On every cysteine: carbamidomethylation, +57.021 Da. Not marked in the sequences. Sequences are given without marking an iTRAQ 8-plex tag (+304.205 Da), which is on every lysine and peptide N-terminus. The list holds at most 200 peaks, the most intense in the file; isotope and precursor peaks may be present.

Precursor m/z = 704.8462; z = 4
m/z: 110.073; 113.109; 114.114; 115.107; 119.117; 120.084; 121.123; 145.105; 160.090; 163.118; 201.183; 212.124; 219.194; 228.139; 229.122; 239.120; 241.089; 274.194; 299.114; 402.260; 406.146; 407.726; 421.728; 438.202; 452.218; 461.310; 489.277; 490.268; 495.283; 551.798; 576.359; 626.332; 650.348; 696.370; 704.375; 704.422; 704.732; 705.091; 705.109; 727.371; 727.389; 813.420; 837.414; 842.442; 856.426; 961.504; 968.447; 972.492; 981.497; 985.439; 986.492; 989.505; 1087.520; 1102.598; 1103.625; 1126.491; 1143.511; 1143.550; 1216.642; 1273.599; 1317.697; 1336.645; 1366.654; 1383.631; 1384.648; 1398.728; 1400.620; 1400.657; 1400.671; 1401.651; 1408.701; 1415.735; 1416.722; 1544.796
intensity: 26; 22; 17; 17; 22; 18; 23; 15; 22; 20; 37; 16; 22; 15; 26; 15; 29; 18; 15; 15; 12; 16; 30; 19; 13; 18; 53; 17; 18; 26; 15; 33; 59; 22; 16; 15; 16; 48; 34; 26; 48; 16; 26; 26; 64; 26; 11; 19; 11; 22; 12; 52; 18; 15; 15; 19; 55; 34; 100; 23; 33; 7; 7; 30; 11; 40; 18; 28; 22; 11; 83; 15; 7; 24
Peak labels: y4 (489.277); y5 (626.332); y6 (727.389); y7 (856.426); y10 (1143.550); y12 (1400.657); b1 (461.310); b4 (842.442); b4²⁺ (421.728); b5 (989.505); b6 (1102.598); b6²⁺ (551.798); b7 (1216.642); b8 (1317.697); b10 (1544.796); y8-NH3 (968.447); y10-NH3 (1126.491); y12-NH3 (1383.631); b3-NH3 (696.370); b5-NH3 (972.492); b8-H2O²⁺ (650.348); b9-H2O (1398.728); b16-NH3²⁺ (1087.520); parent²⁺ (1408.701); imm(H) (110.073); reporter ion (113.109); reporter ion (114.114); reporter ion (115.107); reporter ion (119.117); reporter ion (121.123); y12+i (1401.651)
Proposed sequence: RDHEFINTVQEGTEETHSQVR, 0.99
Elemental formula: C111[13C]7H186N37[15N]O42
Theoretical neutral mass: 2815.3792 Da
Precursor mass error: -8.3 ppm

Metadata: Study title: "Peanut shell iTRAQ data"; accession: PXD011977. Organism(s): Arachis hypogaea. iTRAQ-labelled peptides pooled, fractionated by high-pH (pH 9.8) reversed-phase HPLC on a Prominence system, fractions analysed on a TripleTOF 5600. Experimental condition: run type: fraction series; material: shell; extract: high-pH reversed-phase peptide fraction; itraq channels: mixed treatment conditions. Digestion: trypsin. The experiment used TripleTOF 5600 as its mass spectrometer.